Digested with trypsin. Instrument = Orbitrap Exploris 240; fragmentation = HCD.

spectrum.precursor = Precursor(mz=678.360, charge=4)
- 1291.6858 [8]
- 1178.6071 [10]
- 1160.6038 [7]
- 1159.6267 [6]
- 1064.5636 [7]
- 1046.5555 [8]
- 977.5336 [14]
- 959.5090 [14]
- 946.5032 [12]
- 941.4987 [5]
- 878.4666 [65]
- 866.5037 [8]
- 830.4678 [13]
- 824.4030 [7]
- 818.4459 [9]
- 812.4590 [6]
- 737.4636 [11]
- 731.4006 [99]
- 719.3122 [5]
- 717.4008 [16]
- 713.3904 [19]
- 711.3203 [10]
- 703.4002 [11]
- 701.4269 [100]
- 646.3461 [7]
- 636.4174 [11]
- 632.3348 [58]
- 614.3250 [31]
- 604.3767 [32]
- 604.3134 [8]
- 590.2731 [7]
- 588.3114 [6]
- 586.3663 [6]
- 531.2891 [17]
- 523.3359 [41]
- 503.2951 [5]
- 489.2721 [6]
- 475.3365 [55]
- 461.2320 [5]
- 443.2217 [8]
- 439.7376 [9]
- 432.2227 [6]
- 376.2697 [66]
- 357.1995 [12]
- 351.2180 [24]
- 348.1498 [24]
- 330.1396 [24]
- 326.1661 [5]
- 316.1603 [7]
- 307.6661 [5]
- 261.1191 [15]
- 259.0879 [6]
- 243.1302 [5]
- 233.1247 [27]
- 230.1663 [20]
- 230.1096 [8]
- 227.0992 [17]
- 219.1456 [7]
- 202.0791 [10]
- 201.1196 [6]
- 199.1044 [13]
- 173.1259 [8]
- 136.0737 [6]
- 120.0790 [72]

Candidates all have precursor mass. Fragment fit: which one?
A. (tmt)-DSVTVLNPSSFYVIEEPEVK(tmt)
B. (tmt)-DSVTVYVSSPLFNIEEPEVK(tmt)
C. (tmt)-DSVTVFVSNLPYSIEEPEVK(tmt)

The peptide is (tmt)-DSVTVFVSNLPYSIEEPEVK(tmt) (C). Count the b and y ions that match: 11 for A, 11 for B and 17 for C.

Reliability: 99%
Fragment matches:
- 120.08: immonium F
- 136.07: immonium Y
- 173.13: internal VT-28
- 199.10: internal EP-28
- 201.12: internal VT
- 202.08: internal SN
- 227.10: internal EP
- 230.17: cleaved tag
- 233.12: internal PY-28
- 243.13: internal IE
- 259.09: internal EE
- 261.12: internal PY
- 326.17: internal PEV
- 330.14: internal PYS-18
- 348.15: internal PYS
- 351.22: y4^2
- 376.27: y1
- 432.22: b2
- 461.23: internal LPYS
- 475.34: y2
- 503.30: a3
- 531.29: b3
- 586.37: y3-18
- 590.27: internal PYSIE
- 604.38: y3
- 614.33: b4-18
- 632.33: b4
- 701.43: y4
- 713.39: b5-18
- 719.31: internal PYSIEE
- 731.40: b5
- 812.46: y5-18
- 830.47: y5
- 878.47: b6
- 941.50: y6-18
- 959.51: y6
- 977.53: b7
- 1046.56: b8-18
- 1064.56: b8
- 1159.63: y8
- 1160.60: b9-18
- 1178.61: b9
- 1291.69: b10